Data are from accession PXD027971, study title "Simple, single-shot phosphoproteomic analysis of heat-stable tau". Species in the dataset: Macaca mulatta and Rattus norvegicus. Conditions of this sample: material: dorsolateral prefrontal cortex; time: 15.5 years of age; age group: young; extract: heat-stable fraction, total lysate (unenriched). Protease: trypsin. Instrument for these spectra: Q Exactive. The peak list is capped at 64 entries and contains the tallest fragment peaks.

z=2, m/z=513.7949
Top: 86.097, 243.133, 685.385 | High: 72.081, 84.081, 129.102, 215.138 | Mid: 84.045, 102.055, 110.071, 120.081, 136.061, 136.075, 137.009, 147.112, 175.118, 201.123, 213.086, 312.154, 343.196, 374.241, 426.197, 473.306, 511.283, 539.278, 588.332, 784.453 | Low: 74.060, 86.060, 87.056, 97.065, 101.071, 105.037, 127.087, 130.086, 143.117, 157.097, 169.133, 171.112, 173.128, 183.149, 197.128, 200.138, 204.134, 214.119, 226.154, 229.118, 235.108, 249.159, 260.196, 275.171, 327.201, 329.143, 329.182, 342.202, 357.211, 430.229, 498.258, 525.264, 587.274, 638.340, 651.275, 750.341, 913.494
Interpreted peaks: 147.112 is y1 | 260.196 is y2 | 374.241 is y3 | 473.306 is y4 | 588.332 is y5 | 685.385 is y6 | 343.196 is y6 2+ | 784.453 is y7 | 913.494 is y8 | 243.133 is b2 | 342.202 is b3 | 129.102 is y1-H2O | 130.086 is y1-NH3 | 357.211 is y3-NH3 | 215.138 is a2 | 169.133 is VP-CO internal | 197.128 is VP internal | 201.123 is EV-CO internal | 213.086 is PD internal | 214.119 is VN internal | 229.118 is EV internal | 312.154 is VPD internal | 327.201 is VNI internal | 329.143 is DVN internal | 426.197 is PDVN internal | 539.278 is PDVNI internal | 72.081 is immonium V | 84.045 is immonium E-H2O | 84.081 is immonium K-NH3 | 86.097 is immonium L/I | 87.056 is immonium N | 102.055 is immonium E
Candidates: {"IEVPDVNIK": 0.99}
Monoisotopic mass: 1025.5757 Da; Precursor mass error: -0.5 ppm; Matched intensity: 84%; Cleavages seen: 8 of 8; Neutral mass: 1025.575 Da; Order not fixed by the main ion series: none